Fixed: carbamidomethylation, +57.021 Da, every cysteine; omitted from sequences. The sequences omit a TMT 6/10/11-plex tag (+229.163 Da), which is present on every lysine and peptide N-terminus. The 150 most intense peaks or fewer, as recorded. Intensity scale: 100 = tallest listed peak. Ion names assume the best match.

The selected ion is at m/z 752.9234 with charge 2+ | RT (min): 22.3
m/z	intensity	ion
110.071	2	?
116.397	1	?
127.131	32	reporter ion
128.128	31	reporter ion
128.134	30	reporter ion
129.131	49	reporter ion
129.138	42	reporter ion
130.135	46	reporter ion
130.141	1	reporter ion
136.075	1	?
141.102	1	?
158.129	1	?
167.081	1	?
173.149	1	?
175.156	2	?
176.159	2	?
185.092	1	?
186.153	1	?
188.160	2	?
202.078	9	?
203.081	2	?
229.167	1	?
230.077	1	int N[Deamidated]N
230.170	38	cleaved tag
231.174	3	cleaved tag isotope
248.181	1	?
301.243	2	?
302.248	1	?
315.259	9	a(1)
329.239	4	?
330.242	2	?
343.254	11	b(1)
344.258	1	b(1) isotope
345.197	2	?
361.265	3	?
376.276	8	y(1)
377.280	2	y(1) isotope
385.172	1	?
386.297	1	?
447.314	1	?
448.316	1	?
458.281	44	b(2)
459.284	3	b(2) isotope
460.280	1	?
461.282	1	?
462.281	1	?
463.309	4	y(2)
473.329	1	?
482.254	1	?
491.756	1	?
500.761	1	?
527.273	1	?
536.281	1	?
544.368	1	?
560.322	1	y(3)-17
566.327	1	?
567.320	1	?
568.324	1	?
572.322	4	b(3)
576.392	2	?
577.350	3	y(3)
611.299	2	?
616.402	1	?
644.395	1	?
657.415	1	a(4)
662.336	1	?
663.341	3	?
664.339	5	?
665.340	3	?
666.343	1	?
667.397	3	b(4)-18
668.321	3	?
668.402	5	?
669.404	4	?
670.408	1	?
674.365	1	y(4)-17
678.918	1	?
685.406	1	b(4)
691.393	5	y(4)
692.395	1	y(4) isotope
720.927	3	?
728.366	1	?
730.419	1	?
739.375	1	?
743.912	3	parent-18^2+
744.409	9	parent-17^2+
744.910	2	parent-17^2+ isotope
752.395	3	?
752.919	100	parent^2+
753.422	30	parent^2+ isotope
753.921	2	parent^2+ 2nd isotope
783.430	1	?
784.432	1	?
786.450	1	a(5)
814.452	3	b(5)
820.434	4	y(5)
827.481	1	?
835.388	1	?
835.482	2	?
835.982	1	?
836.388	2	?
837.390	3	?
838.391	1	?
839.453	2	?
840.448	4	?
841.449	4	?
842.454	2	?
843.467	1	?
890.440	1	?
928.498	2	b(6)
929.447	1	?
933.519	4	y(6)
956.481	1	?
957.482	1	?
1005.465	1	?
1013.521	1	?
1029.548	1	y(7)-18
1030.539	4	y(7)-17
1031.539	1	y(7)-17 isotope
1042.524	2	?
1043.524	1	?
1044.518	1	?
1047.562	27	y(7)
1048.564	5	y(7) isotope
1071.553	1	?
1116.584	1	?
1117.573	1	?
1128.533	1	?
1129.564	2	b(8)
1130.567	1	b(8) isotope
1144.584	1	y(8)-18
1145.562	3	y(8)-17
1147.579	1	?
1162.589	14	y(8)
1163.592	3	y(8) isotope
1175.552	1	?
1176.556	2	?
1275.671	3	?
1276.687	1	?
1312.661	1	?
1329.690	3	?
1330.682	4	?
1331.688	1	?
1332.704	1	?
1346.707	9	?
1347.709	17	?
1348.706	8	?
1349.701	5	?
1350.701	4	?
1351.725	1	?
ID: IN[Deamidated]NLENNSK, 99%
PTMs: deamidation on N2; Theoretical neutral mass: 1503.8299 Da; Intensity explained: 74%; Bond coverage: 8 of 8; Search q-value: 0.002

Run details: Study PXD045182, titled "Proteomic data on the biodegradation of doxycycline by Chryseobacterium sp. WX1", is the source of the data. organism=Chryseobacterium sp. P567. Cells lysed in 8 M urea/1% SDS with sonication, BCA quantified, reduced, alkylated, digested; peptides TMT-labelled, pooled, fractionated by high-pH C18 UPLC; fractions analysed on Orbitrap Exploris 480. Experimental condition: strain: WX1; material: cells; time: 24 h; medium: doxycycline degradation medium. The peptides come from proteins digested with trypsin. Acquisition details: instrument Orbitrap Exploris 480, fragmentation HCD.